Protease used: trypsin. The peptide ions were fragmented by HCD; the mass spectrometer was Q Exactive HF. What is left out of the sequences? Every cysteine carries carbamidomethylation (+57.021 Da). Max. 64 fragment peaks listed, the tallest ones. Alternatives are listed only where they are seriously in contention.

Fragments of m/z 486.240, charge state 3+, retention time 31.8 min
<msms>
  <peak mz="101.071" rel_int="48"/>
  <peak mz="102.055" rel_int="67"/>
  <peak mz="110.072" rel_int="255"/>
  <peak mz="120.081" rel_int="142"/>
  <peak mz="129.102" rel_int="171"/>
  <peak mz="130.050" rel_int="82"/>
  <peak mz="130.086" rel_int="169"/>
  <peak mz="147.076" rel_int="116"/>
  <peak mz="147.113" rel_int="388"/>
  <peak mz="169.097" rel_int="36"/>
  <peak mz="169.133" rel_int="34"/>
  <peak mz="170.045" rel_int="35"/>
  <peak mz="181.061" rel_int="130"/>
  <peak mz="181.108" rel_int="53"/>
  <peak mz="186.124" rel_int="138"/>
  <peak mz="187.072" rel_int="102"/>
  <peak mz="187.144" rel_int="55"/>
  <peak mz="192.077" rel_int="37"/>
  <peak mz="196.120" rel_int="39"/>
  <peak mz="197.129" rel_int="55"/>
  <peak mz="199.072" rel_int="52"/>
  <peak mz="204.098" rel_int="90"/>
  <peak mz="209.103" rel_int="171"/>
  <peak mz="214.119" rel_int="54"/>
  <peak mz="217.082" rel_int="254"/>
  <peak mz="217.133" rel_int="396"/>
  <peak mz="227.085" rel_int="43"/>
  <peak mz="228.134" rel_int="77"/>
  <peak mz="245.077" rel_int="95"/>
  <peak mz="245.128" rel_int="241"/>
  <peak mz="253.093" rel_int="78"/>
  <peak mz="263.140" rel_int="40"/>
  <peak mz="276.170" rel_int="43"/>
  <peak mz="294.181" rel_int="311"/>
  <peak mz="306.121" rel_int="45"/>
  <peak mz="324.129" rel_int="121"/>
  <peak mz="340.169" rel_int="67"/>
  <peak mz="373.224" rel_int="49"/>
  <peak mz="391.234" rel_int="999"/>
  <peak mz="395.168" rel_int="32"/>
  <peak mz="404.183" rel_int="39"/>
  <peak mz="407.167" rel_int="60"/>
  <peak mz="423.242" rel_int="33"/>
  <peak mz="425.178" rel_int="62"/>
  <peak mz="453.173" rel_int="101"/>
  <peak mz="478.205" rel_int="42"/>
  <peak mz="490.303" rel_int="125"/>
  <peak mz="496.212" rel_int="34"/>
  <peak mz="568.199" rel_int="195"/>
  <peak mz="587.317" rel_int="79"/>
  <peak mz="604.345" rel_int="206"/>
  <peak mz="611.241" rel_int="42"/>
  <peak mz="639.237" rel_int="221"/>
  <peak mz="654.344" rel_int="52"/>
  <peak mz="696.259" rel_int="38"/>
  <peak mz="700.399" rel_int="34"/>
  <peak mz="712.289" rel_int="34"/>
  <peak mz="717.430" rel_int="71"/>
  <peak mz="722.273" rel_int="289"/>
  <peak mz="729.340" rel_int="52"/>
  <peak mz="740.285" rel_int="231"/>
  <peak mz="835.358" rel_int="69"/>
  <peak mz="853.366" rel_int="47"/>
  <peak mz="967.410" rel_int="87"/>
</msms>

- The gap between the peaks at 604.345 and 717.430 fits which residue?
  The residue matching the gap of 113.085 is leucine or isoleucine (L/I), residue mass 113.084.

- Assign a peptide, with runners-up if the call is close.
  DEAHDATLNVPFK - 0.99

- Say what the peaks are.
  147.11 (y1) | 294.18 (y2) | 391.23 (y3) | 196.12 (y3^2+) | 490.30 (y4) | 604.35 (y5) | 717.43 (y6) | 245.08 (b2) | 453.17 (b4) | 568.20 (b5) | 639.24 (b6) | 740.29 (b7) | 853.37 (b8) | 967.41 (b9) | 129.10 (y1-H2O) | 130.09 (y1-NH3) | 276.17 (y2-H2O) | 373.22 (y3-H2O) | 587.32 (y5-NH3) | 700.40 (y6-NH3) | 722.27 (b7-H2O) | 835.36 (b8-H2O) | 217.08 (a2) | 425.18 (a4) | 611.24 (a6) | 712.29 (a7) | 169.13 (internal VP-CO) | 181.11 (internal AH-CO) | 186.12 (internal NV-CO) | 187.07 (internal DA) | 197.13 (internal VP) | 209.10 (internal AH) | 214.12 (internal NV) | 217.13 (internal PF-CO) | 228.13 (internal LN) | 245.13 (internal PF) | 253.09 (internal HD) | 324.13 (internal AHD) | 395.17 (internal AHDA) | 102.06 (immonium E) | 110.07 (immonium H) | 120.08 (immonium F)

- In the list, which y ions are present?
  y1, y2, y3, y4, y5 and y6.

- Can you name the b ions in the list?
  b2, b4, b5, b6, b7, b8 and b9.